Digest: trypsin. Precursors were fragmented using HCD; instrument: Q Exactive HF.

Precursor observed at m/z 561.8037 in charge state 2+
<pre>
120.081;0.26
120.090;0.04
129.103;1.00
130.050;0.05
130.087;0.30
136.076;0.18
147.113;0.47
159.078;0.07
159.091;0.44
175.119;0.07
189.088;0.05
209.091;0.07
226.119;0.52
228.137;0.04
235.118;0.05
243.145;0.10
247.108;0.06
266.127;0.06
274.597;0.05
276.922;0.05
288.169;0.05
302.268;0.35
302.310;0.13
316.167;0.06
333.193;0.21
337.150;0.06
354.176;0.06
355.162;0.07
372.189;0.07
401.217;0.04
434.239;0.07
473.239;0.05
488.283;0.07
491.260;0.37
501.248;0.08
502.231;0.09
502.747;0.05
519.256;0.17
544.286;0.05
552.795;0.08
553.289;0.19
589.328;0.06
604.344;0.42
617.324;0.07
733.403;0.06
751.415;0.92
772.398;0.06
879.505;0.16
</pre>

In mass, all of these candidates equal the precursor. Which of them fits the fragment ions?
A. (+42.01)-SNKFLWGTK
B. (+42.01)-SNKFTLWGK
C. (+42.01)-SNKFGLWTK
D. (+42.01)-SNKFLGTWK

Choice D ((+42.01)-SNKFLGTWK). The counts of b and y ions that match are 8 for A, 8 for B, 8 for C and 10 for D.

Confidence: high
Fragment annotation: 147.113 (y1) | 333.193 (y2) | 434.239 (y3) | 491.260 (y4) | 604.344 (y5) | 751.415 (y6) | 879.505 (y7) | 130.050 (b1) | 372.189 (b3) | 519.256 (b4) | 129.103 (y1-18) | 130.087 (y1-17) | 316.167 (y2-17) | 733.403 (y6-18) | 354.176 (b3-18) | 355.162 (b3-17) | 501.248 (b4-18) | 502.231 (b4-17) | 772.398 (b7-18) | 552.795 (precursor-18^2) | 553.289 (precursor-17^2) | 159.078 (int GT) | 243.145 (int NK) | 120.081 (immonium F) | 159.091 (immonium W)